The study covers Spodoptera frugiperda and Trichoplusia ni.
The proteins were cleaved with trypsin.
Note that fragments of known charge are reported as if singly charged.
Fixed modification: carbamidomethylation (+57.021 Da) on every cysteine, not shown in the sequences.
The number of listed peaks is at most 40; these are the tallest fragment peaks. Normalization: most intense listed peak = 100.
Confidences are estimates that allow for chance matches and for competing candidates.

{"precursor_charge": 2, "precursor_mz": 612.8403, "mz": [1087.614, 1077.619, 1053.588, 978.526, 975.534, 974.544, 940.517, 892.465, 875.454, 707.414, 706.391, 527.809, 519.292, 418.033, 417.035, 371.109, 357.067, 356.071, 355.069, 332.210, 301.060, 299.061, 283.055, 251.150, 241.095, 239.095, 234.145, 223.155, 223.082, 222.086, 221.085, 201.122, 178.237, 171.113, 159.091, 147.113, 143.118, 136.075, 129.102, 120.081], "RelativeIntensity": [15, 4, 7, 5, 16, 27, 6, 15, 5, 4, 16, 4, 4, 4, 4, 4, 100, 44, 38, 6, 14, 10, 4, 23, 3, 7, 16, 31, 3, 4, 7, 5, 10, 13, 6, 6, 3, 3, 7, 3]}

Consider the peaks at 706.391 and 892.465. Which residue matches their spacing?
Gap 186.074: tryptophan (W), residue mass 186.079.

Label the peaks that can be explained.
y1+ +K (147.113), y2+ +S (234.145), y4+ +WV (519.292), y7+ +QLD (875.454), y9+ +LV (1087.614), b2+ +HL (251.150), b6+ (706.391), b7+ +W (892.465), y1-H2O+ (129.102), b3-H2O+ (332.210), a2+ (223.155), Imm-W (159.091)

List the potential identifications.
  HLVQLDWVSK, 0.99

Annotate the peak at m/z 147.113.
The peak at m/z 147.113 is y1+: the last residue (K), charge 1+.